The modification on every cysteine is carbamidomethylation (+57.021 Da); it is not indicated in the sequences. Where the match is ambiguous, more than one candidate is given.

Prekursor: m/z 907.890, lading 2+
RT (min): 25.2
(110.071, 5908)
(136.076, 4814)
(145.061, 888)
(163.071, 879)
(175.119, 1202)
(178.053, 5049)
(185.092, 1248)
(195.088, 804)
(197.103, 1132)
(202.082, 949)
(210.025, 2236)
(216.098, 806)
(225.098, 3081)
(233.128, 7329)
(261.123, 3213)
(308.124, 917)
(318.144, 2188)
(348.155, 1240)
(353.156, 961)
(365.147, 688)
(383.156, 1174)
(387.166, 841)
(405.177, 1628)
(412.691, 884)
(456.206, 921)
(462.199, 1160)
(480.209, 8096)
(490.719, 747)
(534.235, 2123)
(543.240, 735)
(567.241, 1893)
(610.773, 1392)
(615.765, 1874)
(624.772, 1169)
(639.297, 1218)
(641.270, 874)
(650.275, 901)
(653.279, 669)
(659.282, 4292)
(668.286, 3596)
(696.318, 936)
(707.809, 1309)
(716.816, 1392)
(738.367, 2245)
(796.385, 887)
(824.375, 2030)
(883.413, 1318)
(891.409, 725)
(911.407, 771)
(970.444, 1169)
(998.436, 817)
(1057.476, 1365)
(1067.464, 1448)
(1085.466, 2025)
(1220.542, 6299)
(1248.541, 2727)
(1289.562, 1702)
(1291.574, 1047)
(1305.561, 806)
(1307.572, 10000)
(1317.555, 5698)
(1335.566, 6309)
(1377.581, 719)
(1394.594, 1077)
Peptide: GRHGSGSGQSSSYSPYGSG 0.99
Theoretical neutral mass: 1813.7616 Da; Share of listed intensity explained: 81%; Backbone bonds with an ion: 10 of 18; Source protein: Hornerin (HRNR, Q86YZ3); Species: Homo sapiens; Measured neutral mass: 1813.765 Da; Peptide ends: one end was not made by the enzyme
Marked peaks: 110.071 [H immonium], 136.076 [Y immonium], 145.061 [y2-H2O], 163.071 [y2], 185.092 [internal SP], 195.088 [internal HG], 197.103 [b2-NH3], 202.082 [y3-H2O], 216.098 [internal QS], 233.128 [internal PY-CO], 261.123 [internal PY], 308.124 [internal YGS], 318.144 [internal PYG], 348.155 [internal YSP], 365.147 [y4-H2O], 383.156 [y4], 405.177 [internal SPYG], 412.691 [b9 2+], 456.206 [b10 2+], 462.199 [y5-H2O], 480.209 [y5], 490.719 [b11-H2O 2+], 534.235 [b12-H2O 2+], 543.240 [b12 2+], 567.241 [y6], 615.765 [b13-H2O 2+], 624.772 [b13 2+], 639.297 [b7], 659.282 [b14-H2O 2+], 668.286 [b14 2+], 696.318 [b8], 707.809 [b15-H2O 2+], 716.816 [b15 2+], 796.385 [a9], 824.375 [b9], 883.413 [a10], 911.407 [b10], 970.444 [a11], 998.436 [b11], 1057.476 [a12], 1067.464 [b12-H2O], 1085.466 [b12], 1220.542 [a13], 1248.541 [b13], 1307.572 [a14], 1317.555 [b14-H2O], 1335.566 [b14]

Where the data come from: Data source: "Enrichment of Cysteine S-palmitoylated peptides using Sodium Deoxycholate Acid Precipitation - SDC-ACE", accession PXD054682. Organisms in this study: Acyrthosiphon pisum and Mus musculus. Sample details: material: tissue membrane protein fraction (pooled TMT mix of six tissues); tmt channels: kidney, heart, brain, liver, brown adipose tissue, white adipose tissue (2 replicates each), tissue mixture; extract: SDC-ACE enriched de-palmitoylated peptides; method: TMTpro labelling, high pH RP fractionation, Orbitrap Exploris 480, HCD; fraction: high pH fraction 01. Proteins were subjected to digestion with trypsin. The fragmentation method was HCD.